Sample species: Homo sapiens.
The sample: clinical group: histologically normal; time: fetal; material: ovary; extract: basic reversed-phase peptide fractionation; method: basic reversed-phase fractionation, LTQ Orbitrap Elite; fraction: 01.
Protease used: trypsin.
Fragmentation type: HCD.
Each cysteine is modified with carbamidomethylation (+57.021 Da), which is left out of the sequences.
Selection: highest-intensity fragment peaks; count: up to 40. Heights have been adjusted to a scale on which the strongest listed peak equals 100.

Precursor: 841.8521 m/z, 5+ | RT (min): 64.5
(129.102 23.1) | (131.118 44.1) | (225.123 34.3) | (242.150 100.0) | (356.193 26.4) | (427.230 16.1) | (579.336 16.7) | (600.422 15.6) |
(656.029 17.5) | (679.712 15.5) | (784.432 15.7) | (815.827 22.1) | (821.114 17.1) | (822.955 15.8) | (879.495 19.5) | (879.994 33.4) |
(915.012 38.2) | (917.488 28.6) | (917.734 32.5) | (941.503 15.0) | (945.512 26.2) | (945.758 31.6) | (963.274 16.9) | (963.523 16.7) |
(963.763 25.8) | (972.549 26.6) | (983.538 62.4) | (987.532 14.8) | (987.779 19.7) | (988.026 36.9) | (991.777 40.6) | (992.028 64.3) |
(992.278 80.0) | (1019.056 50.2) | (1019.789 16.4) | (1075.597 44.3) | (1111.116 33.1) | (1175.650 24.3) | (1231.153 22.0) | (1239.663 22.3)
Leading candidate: LQNALNEQRVEFATLQEALAHALTEKEGKDQELAKLR
Certainty: 90%
Precursor error: +0.0 ppm
Cleavages seen: 15 of 36
Protein match: Nuclear mitotic apparatus protein 1 (NUMA1, Q14980)
Position in protein: 1034-1070
Species: Homo sapiens
Residues the ladder does not order: L1-Q2, L5-L15, T24-E27, G28-K29, D30-E32, L33-R37
Fragment matches:
(129.102 23.1) <unknown> | (131.118 44.1) <unknown> | (225.123 34.3) <b2-NH3> | (242.150 100.0) <b2> | (356.193 26.4) <b3> | (427.230 16.1) <b4> | (579.336 16.7) <y10^2+> | (600.422 15.6) <y5> |
(656.029 17.5) <y17^3+> | (679.712 15.5) <y18^3+> | (784.432 15.7) <unknown> | (815.827 22.1) <unknown> | (821.114 17.1) <unknown> | (822.955 15.8) <y14^2+> | (879.495 19.5) <y15^2+> | (879.994 33.4) <y15^2+ isotope> |
(915.012 38.2) <y16^2+> | (917.488 28.6) <unknown> | (917.734 32.5) <unknown> | (941.503 15.0) <unknown> | (945.512 26.2) <unknown> | (945.758 31.6) <unknown> | (963.274 16.9) <unknown> | (963.523 16.7) <unknown> |
(963.763 25.8) <unknown> | (972.549 26.6) <y8> | (983.538 62.4) <y17^2+> | (987.532 14.8) <unknown> | (987.779 19.7) <unknown> | (988.026 36.9) <unknown> | (991.777 40.6) <unknown> | (992.028 64.3) <unknown> |
(992.278 80.0) <unknown> | (1019.056 50.2) <y18^2+> | (1019.789 16.4) <unknown> | (1075.597 44.3) <y19^2+> | (1111.116 33.1) <y20^2+> | (1175.650 24.3) <y21^2+> | (1231.153 22.0) <y22-NH3^2+> | (1239.663 22.3) <y22^2+>